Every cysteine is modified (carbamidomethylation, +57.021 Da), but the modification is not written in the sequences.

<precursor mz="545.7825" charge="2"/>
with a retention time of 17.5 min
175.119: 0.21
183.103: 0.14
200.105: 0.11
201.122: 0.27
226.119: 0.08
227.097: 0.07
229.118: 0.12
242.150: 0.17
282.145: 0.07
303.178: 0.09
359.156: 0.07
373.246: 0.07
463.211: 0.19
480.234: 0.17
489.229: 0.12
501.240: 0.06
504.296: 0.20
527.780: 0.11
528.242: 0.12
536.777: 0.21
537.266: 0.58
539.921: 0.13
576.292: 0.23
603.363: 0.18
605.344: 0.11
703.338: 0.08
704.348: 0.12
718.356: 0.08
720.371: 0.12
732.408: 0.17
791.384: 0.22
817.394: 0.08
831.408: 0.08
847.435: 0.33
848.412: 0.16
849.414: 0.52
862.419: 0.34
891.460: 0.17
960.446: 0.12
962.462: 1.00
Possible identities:
1) KDDEVMVVR | confident
Chemical formula: C45H79N13O16S
Monoisotopic mass: 1089.5488 Da
Error: +1.5 ppm
Intensity explained: 46%
Bonds covered: 6 of 8
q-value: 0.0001
Protein: Ribosomal protein RPL26 (RPL26, A0A125YI80)
Observed mass: 1089.550 Da
Order not shown by the fragments: M6-V8
Ion assignments:
y1 175.119
y4 504.296
y5 603.363
y6 732.408
y7 847.435
y8 962.462
b3 359.156
b2-H2O 226.119
precursor-H2O²⁺ 536.777
precursor-NH3²⁺ 537.266
internal-EV-CO 201.122
internal-EV 229.118

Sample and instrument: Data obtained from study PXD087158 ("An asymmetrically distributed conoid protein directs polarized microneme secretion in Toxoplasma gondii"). The sample originates from Toxoplasma gondii ME49. Experimental condition: extract: streptavidin enrichment of biotinylated proteins, in-gel tryptic digest. The enzyme used for digestion was trypsin.